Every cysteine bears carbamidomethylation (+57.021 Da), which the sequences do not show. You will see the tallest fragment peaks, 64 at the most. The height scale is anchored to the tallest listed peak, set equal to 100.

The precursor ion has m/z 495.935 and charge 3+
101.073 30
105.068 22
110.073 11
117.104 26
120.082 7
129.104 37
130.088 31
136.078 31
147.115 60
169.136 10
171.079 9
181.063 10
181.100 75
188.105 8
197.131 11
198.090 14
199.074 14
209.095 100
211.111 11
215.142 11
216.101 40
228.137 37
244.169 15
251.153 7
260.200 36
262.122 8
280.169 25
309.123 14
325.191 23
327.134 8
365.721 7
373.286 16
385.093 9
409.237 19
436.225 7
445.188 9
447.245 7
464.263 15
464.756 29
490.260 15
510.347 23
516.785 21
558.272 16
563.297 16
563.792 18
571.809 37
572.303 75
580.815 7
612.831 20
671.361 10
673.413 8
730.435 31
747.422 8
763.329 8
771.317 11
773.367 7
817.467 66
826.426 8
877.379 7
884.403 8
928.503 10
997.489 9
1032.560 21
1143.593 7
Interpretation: EPVQSQSGYHIIK - 99%
Molecular formula: C66H104N18O21; Monoisotopic mass: 1484.7623 Da; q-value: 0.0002; Protein's organism: Carnobacterium maltaromaticum; Precursor neutral mass: 1484.783 Da; Residues whose order the peaks leave open: E1-V3, S5-Q6
Peak identities:
209.095 b2-H2O
572.303 y10-NH3++
817.467 y7
147.115 y1
216.101 internal-QS
228.137 internal-VQ
571.809 y10-H2O++
129.104 y1-H2O
260.200 y2
130.088 y1-NH3
730.435 y6
136.078 imm. Y
101.073 imm. Q
464.756 y8-NH3++
325.191 internal-PVQ
510.347 y4
1032.560 y9
516.785 y9++
409.237 y7++
373.286 y3
490.260 precursor-NH3+++
464.263 y8-H2O++
198.090 internal-QS-H2O
110.073 imm. H
197.131 internal-PV
169.136 internal-PV-CO
928.503 y8-NH3
445.188 internal-SGYH
188.105 internal-QS-CO
673.413 y5
436.225 b4-H2O
251.153 internal-HI
365.721 y6++
580.815 y10++
1143.593 y10-NH3

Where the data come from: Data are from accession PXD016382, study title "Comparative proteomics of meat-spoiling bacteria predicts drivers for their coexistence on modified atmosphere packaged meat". Sample conditions: material: bacterial cells; medium: meat simulation medium; time: exponential growth phase. Digestion: trypsin. Instrument: Q Exactive HF-X (fragmentation by HCD).